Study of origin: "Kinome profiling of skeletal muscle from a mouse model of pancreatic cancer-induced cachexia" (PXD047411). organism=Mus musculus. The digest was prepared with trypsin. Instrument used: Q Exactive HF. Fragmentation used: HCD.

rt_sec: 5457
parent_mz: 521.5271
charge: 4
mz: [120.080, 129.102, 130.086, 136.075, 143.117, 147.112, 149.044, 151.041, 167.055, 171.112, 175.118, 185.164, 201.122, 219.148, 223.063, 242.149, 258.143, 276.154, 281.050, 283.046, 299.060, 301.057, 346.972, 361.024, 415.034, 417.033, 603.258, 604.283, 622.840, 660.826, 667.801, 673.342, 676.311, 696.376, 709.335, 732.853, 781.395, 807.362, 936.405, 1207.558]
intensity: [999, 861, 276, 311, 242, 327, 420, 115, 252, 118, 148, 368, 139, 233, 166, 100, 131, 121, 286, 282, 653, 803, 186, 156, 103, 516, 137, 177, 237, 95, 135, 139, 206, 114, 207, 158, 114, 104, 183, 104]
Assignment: VFFKAGLLGTLEEMRDEK
Match confidence: fairly confident
PTMs: none | Formula: C94H151N23O28S | Calculated mass: 2082.0820 Da | Mass error: -1.3 ppm | Share of listed intensity explained: 37% | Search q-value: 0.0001 | Organism: Mus musculus | Measured neutral mass: 2082.079 Da
Matched peaks: 147.112 y1 +K | 276.154 y2 +E | 807.362 y6 | 936.405 y7 +E | 1207.558 y10 +GTL | 604.283 y10++ | 660.826 y11++ +L | 781.395 y14++ +AGL | 129.102 y1-H2O | 130.086 y1-NH3 | 258.143 y2-H2O | 219.148 a2 | 242.149 int. AGL | 120.080 immonium F